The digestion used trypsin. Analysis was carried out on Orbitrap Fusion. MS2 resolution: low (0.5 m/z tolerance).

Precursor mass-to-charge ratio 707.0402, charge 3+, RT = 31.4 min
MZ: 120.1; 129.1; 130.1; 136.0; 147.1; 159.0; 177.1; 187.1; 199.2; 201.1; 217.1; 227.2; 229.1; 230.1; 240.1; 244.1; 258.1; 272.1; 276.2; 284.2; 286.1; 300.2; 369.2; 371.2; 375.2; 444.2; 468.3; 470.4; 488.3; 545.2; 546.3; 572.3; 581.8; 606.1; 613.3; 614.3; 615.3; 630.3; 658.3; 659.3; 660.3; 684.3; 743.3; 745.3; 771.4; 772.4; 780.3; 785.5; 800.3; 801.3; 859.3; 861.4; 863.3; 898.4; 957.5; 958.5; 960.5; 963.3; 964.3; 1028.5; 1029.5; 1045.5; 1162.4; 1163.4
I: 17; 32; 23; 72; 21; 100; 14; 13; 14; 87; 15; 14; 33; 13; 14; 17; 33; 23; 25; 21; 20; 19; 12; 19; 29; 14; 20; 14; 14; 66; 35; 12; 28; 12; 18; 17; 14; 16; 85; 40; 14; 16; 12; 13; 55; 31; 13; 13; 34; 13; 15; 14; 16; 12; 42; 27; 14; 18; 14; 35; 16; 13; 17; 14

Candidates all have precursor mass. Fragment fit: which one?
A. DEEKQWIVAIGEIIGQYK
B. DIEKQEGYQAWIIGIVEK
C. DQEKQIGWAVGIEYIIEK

B
Compare the matched b and y ions: 5 for A, 19 for B and 4 for C.

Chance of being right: 0.99
Fragment matches: y1-H2O 129.1 | imm Y 136.0 | y1 147.1 | imm W 159.0 | a2 201.1 | b2 229.1 | y2-H2O 258.1 | y2 276.2 | y3 375.2 | b4-H2O 468.3 | y4 488.3 | y5 545.2 | b10^2 581.8 | y6 658.3 | y6+i 659.3 | b6 743.3 | y7 771.4 | y7+i 772.4 | b7 800.3 | b7+i 801.3 | y8 957.5 | y8+i 958.5 | b8 963.3 | b8+i 964.3 | y9 1028.5 | y9+i 1029.5 | b10 1162.4 | b10+i 1163.4